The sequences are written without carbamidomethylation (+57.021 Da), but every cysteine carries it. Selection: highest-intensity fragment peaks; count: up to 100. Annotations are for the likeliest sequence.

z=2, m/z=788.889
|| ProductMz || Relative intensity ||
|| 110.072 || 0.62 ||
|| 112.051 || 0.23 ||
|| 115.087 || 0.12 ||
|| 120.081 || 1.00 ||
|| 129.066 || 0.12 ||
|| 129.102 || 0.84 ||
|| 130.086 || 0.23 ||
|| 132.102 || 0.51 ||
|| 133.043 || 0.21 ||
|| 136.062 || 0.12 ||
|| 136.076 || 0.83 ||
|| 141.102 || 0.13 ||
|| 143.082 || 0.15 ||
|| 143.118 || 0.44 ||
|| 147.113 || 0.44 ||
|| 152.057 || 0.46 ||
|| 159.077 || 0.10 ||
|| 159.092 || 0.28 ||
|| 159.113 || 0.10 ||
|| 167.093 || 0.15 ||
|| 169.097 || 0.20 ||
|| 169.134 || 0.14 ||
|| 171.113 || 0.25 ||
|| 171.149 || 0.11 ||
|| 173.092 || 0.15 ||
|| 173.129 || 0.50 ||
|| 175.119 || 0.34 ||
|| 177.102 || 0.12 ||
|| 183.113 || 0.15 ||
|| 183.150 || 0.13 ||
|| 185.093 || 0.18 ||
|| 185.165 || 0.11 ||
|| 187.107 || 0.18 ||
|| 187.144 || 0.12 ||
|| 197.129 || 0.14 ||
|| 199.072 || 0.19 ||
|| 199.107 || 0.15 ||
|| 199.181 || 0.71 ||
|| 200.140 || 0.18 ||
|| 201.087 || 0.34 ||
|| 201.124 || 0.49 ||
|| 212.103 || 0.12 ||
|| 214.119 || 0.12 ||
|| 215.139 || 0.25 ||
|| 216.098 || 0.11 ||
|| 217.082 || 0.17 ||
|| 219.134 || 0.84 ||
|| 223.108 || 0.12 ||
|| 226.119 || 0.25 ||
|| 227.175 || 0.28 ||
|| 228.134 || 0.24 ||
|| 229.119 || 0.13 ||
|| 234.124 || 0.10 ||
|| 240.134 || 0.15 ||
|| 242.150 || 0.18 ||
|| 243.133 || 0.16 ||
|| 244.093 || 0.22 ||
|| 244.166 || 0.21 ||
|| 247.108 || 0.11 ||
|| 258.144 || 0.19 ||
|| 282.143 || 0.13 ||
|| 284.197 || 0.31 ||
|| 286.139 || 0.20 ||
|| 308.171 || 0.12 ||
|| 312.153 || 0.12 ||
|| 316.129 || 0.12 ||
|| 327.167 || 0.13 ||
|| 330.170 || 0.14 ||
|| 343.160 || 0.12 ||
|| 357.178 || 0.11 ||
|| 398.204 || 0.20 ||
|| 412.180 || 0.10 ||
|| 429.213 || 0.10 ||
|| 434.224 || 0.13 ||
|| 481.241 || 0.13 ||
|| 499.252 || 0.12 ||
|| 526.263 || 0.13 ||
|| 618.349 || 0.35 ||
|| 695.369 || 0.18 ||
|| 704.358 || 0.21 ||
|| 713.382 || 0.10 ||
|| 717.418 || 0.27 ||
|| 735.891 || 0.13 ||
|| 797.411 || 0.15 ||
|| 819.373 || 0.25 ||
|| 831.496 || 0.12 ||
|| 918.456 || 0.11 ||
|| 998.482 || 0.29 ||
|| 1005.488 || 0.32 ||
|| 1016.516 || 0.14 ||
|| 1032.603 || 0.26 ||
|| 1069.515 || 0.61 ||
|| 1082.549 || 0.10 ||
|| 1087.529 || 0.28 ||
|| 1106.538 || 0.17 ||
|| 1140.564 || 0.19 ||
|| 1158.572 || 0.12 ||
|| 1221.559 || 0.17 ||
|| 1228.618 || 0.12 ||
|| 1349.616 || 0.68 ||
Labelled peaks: 132.102 -> y1; 219.134 -> y2; 159.077 -> b2; 327.167 -> b4; 398.204 -> b5; 499.252 -> b6; 713.382 -> b8; 1087.529 -> b12; 1158.572 -> b13; 201.124 -> y2-H2O; 330.170 -> y3-H2O; 481.241 -> b6-H2O; 695.369 -> b8-H2O; 998.482 -> b11-H2O; 1069.515 -> b12-H2O; 1140.564 -> b13-H2O; 228.134 -> a3
Leading candidate: TGPAATTLSDTAAAESL
Conf.: 99%
Modifications: none; Formula: C65H109N17O28; Calculated monoisotopic mass: 1575.7628 Da; Explained intensity: 20%; Bonds covered: 9 of 16; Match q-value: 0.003; Protein: Protein disulfide-isomerase (P4hb, P09103); Measured neutral mass: 1575.763 Da; Specificity: one end was not made by the enzyme

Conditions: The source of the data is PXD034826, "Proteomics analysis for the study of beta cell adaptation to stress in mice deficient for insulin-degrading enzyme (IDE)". Taxonomy: Mus musculus. Experimental condition: strain: NOD; material: pancreatic islets. Proteins were digested with trypsin. Instrument: timsTOF. The peak lists were processed by MaxQuant, which moves fragments of known charge to their 1+ m/z.